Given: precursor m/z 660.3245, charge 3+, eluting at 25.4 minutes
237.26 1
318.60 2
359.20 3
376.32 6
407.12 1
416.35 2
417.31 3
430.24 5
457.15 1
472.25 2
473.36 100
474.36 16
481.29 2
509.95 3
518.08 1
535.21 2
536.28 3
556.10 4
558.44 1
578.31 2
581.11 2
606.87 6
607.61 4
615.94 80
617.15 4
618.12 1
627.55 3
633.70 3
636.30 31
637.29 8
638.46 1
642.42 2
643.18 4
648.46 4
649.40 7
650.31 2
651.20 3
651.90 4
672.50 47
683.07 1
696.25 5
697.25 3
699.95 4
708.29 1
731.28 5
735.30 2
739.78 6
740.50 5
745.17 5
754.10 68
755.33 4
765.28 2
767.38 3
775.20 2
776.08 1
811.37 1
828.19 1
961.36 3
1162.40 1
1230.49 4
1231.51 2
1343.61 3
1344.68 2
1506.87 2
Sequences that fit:
1. [TMT6plex]-EAC[Trioxidation]DQHGPDIYPK[TMT6plex] (70%)
2. [TMT6plex]-EAC[Trioxidation]DQHGPDLYPK[TMT6plex] (20%)
The I/L forms fit the peaks equally well.
Measured neutral mass: 1977.952 Da
Assigned peaks, taking the likeliest candidate:
376.32 y1
430.24 b2
473.36 y2
474.36 y2 isotope
606.87 b9-H2O++
615.94 b9++
636.30 y3
637.29 y3 isotope
642.42 y9++
672.50 b10++
696.25 b4
699.95 y10++
754.10 b11++
961.36 b6
1230.49 b9
1231.51 b9 isotope
1343.61 b10
1344.68 b10 isotope

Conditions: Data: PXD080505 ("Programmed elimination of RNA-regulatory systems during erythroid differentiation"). The study's record names Homo sapiens and Mus musculus. The peptides come from proteins digested with trypsin. Ions fragmented via CID. MS2 resolution: low (0.5 m/z tolerance).